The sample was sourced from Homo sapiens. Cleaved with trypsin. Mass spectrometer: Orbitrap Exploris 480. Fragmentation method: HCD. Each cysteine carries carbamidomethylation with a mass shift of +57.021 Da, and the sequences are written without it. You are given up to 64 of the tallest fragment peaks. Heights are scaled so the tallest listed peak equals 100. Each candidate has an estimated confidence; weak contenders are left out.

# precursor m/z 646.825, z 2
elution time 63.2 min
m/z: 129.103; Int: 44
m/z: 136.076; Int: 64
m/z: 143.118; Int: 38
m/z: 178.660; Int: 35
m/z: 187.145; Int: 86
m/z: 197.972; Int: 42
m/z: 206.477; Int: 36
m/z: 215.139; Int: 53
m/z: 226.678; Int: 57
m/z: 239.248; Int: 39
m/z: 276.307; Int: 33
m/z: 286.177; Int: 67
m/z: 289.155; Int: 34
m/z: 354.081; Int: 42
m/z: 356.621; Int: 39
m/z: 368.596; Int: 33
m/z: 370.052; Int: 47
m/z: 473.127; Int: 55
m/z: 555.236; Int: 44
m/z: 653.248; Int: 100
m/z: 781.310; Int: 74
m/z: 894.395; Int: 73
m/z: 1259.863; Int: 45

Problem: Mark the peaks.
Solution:
653.248: y5
781.310: y6
894.395: y7
215.139: b2
286.177: b3
187.145: a2

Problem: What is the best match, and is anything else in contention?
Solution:
1. TLALLQTGCCR (confident, 99%)

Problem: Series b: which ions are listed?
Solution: b2 and b3.

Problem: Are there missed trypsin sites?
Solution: None.

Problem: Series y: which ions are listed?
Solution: y5, y6 and y7.